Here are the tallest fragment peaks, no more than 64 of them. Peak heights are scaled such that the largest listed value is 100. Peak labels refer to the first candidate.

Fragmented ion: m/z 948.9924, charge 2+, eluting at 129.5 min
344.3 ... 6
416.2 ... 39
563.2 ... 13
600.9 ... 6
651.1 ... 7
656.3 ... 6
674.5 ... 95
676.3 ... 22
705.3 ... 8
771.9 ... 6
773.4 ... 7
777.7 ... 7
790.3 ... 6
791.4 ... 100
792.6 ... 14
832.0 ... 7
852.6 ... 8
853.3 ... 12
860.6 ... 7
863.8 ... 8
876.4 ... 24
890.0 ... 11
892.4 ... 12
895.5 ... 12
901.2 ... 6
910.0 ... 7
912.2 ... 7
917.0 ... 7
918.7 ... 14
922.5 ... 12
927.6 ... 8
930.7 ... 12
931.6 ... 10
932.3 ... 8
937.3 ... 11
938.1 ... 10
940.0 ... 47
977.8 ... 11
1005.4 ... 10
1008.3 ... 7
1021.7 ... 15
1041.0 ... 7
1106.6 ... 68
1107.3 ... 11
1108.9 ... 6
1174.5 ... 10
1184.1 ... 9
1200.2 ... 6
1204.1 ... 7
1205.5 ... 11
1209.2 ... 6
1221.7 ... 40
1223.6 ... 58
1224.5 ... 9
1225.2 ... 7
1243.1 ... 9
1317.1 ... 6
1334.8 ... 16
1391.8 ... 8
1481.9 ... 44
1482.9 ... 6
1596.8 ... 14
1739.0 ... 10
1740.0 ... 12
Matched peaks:
791.4 b5
674.5 y6
1106.6 y10
1223.6 b9
940.0 parent-H2O^2+
1481.9 y13
1221.7 y11
416.2 b2
876.4 y8
676.3 b4
1334.8 y12
1021.7 b7
1596.8 y14
563.2 b3
892.4 b6
1205.5 b9-H2O
1005.4 y9
1224.5 b9 iso1
1391.8 b11-H2O
773.4 b5-H2O
1482.9 y13 iso1
Best hit: [+229.1629]-ADFLDTESDVSLISR (99%)
Chemical formula: C79[13C]4H134N19[15N]O30
Monoisotopic mass: 1895.9679 Da
Bonds covered: 8 of 14
Protein match: BOS complex subunit NCLN (PAPYR_1996, A0ABQ8UQJ0)
Position in protein: 366-380
Observed mass: 1895.970 Da

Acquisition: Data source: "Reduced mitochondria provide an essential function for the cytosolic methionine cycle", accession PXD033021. The sample analysed here came from Paratrimastix pyriformis. Sample conditions: material: cells; tmt channels: differential centrifugation subcellular fractions (LOPIT). The digesting enzyme was trypsin. The mass spectrometer used was Orbitrap Fusion, with CID as the fragmentation method. Expect fragment mass errors of up to 0.5 m/z.